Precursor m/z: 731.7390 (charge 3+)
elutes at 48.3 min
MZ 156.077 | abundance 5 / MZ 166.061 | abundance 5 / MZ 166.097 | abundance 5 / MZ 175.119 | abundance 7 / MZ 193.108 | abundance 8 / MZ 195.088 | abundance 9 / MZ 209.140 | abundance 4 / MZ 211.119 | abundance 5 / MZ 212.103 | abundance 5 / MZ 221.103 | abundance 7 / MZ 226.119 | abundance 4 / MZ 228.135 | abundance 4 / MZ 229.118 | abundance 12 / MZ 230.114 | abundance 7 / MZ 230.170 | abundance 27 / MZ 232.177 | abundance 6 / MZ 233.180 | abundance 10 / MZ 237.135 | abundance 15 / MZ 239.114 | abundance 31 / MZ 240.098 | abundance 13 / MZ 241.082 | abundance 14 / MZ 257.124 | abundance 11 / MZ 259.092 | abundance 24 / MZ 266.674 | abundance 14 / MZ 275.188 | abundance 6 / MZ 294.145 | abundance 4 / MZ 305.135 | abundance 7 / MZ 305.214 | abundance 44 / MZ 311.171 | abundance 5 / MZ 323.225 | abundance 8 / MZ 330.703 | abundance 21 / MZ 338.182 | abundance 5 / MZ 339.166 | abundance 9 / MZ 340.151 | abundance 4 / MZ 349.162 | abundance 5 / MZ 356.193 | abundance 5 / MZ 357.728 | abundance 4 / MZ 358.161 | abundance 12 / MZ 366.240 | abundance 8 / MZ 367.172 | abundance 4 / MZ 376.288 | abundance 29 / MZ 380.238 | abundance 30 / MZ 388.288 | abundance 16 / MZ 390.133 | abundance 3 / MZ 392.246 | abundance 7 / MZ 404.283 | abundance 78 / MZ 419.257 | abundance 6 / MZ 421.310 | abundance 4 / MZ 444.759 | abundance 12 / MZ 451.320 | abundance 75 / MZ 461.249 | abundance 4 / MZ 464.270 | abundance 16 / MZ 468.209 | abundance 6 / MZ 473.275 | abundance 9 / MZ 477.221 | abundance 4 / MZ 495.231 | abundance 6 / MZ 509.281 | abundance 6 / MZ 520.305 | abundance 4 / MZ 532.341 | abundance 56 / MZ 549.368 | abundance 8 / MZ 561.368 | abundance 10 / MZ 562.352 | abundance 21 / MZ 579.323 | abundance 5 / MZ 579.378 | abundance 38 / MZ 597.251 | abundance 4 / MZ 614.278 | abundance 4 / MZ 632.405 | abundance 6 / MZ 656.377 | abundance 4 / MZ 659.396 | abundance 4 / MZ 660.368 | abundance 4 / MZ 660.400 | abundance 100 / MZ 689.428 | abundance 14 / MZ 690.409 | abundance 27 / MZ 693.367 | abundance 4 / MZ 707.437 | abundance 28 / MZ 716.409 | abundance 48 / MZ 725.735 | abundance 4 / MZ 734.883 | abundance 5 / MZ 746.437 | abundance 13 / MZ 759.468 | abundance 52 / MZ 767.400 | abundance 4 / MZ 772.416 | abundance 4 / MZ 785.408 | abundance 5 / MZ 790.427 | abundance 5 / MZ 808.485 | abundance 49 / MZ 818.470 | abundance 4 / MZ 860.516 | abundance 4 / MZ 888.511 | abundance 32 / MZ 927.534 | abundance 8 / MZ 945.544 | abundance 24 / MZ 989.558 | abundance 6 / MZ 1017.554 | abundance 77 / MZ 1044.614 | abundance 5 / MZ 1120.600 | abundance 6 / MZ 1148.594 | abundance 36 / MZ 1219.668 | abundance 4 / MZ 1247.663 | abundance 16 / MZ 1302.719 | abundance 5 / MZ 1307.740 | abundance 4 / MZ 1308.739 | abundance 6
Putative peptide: (+304.21)-VQQVEEMVHTQQK(+304.21) selected as M+1
Confidence in the match: very likely, 90%
PTMs: a TMTpro tag on the N-terminus and a TMTpro tag on K13 | Molecular formula: C82[13C]14H160N22[15N]4O29S | Calculated mass: 2191.1916 Da | Explained intensity: 72%
Assigned peaks: 451.320 -> y1, 579.378 -> y2, 707.437 -> y3, 808.485 -> y4, 945.544 -> y5, 473.275 -> y5 2+, 1044.614 -> y6, 404.283 -> b1, 532.341 -> b2, 660.400 -> b3, 759.468 -> b4, 888.511 -> b5, 1017.554 -> b6, 1148.594 -> b7, 1247.663 -> b8, 561.368 -> y2-H2O, 562.352 -> y2-NH3, 689.428 -> y3-H2O, 690.409 -> y3-NH3, 927.534 -> y5-H2O, 464.270 -> y5-H2O 2+, 579.323 -> y7-H2O 2+, 376.288 -> a1, 632.405 -> a3, 860.516 -> a5, 989.558 -> a6, 1120.600 -> a7, 1219.668 -> a8, 725.735 -> precursor-NH3 3+, 209.140 -> int(VH-CO), 211.119 -> int(HT-CO), 212.103 -> int(TQ-H2O), 221.103 -> int(HT-H2O), 228.135 -> int(QV), 229.118 -> int(VE), 230.114 -> int(TQ), 237.135 -> int(VH), 239.114 -> int(HT), 241.082 -> int(EE-H2O), 257.124 -> int(QQ), 259.092 -> int(EE), 338.182 -> int(VHT), 340.151 -> int(VEE-H2O), 349.162 -> int(HTQ-H2O), 356.193 -> int(QQV), 358.161 -> int(VEE), 367.172 -> int(HTQ), 390.133 -> int(EEM), 495.231 -> int(HTQQ), 305.214 -> whole tag

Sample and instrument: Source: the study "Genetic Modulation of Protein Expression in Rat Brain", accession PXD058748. Sample source (organism): Rattus norvegicus. The sample: material: whole brain. The proteins were cleaved with trypsin. These are HCD spectra acquired on Orbitrap Fusion.